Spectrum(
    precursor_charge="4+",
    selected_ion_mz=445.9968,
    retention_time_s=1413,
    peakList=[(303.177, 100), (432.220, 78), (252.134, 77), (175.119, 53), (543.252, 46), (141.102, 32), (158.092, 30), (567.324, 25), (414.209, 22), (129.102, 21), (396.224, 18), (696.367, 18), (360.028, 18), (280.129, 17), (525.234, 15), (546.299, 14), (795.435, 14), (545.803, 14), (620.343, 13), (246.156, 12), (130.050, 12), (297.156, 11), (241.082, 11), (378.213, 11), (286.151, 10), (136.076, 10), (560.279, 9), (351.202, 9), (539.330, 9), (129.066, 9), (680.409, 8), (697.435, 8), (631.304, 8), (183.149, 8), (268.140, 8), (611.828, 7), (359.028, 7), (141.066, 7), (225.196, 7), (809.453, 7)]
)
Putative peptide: [+57.0215]-QKVEPLRAELQEGAR 25%; alternatively QK[+57.0215]VEPLRAELQEGAR 10%
Same sequence; the site is what is uncertain.
Observed mass: 1779.958 Da
Matched peaks, taking the likeliest candidate: 175.119 (y1), 246.156 (y2), 303.177 (y3), 432.220 (y4), 560.279 (y5), 620.343 (y11++), 286.151 (y3-NH3), 414.209 (y4-H2O), 543.252 (y5-NH3), 611.828 (y11-NH3++), 297.156 (b2-NH3), 396.224 (b3-NH3), 545.803 (b9-H2O++), 546.299 (b9-NH3++), 158.092 (a1), 129.066 (internal GA), 567.324 (internal PLRAE), 680.409 (internal PLRAEL)

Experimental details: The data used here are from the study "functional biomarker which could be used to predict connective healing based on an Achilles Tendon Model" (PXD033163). Species of origin: Homo sapiens. Experimental condition: material: Achilles tendon biopsy; clinical group: acute Achilles tendon rupture; method: C18 nanoLC, Q Exactive HF, data-dependent HCD. Digestion protease: trypsin. MS2 fragmentation method: HCD.